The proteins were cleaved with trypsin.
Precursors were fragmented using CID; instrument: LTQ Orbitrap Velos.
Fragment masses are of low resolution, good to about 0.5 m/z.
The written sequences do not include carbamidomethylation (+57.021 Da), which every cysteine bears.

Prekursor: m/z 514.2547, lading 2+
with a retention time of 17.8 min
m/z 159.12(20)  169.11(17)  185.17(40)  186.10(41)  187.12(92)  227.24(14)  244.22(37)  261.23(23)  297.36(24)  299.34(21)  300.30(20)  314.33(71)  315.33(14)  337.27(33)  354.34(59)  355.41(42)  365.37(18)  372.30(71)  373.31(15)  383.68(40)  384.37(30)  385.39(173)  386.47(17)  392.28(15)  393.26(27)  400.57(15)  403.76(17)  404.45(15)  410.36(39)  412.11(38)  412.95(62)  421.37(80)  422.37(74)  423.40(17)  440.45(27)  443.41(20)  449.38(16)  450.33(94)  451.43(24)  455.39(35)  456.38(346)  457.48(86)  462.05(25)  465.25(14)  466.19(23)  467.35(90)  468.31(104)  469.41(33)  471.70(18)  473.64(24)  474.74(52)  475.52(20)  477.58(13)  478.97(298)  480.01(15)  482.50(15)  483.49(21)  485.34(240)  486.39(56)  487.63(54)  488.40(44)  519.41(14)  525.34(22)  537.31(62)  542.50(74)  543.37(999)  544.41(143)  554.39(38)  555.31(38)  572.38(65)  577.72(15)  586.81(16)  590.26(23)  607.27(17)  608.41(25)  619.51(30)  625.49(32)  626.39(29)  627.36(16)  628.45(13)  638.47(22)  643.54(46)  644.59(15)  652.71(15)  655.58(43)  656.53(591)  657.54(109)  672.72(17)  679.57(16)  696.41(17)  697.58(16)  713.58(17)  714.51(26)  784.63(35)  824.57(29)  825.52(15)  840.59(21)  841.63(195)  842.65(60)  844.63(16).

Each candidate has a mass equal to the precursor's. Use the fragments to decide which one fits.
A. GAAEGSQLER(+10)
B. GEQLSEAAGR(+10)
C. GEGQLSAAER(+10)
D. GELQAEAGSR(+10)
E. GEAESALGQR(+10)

The answer is C. Matched b and y ions per candidate: 8 for A, 10 for B, 17 for C, 8 for D and 8 for E.

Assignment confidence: 99%
Assignments: 159.12 [a2] | 185.17 [y1] | 187.12 [b2] | 244.22 [b3] | 314.33 [y2] | 354.34 [b4-H2O] | 372.30 [b4] | 373.31 [b4 isotope] | 385.39 [y3] | 386.47 [y3 isotope] | 421.37 [y8^2] | 456.38 [y4] | 457.48 [y4 isotope] | 467.35 [b5-H2O] | 468.31 [b5-NH3] | 469.41 [b5-NH3 isotope] | 485.34 [b5] | 486.39 [b5 isotope] | 543.37 [y5] | 544.41 [y5 isotope] | 554.39 [b6-H2O] | 572.38 [b6] | 625.49 [b7-H2O] | 638.47 [y6-H2O] | 643.54 [b7] | 644.59 [b7 isotope] | 656.53 [y6] | 657.54 [y6 isotope] | 714.51 [b8] | 784.63 [y7] | 824.57 [y8-NH3] | 841.63 [y8] | 842.65 [y8 isotope]